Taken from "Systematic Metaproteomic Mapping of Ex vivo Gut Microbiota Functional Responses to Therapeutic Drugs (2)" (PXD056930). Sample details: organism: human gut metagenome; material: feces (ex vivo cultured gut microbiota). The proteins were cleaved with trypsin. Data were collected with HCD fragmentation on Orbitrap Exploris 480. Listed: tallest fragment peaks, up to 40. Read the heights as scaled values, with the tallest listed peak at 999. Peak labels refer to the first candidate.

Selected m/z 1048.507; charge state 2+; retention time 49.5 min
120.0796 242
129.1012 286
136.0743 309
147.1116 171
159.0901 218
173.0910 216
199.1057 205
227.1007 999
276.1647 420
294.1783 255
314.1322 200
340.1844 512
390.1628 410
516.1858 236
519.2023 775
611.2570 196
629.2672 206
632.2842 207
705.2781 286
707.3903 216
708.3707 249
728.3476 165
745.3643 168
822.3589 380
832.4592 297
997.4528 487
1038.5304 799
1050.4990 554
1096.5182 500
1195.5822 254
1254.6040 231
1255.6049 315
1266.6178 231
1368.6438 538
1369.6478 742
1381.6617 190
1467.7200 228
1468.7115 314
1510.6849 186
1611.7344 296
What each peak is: 147.1116 y1 | 294.1783 y2 | 707.3903 y6 | 1038.5304 y9 | 1254.6040 y11 | 1368.6438 y12 | 1467.7200 y13 | 516.1858 b5 | 629.2672 b6 | 728.3476 b7 | 129.1012 y1-H2O | 611.2570 b6-H2O | 314.1322 internal SPE | 340.1844 internal PEL | 390.1628 internal EPY | 120.0796 immonium F | 136.0743 immonium Y | 159.0901 immonium W | 1255.6049 y11 isotope | 1369.6478 y12 isotope | 1468.7115 y13 isotope
Proposed peptide: SDSPELVNSEPYAGGWIFK
Probability: 90%
Calculated mass: 2094.9898 Da
Explained intensity: 50%
Bonds covered: 8 of 18
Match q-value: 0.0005
Termini: one end was not made by the enzyme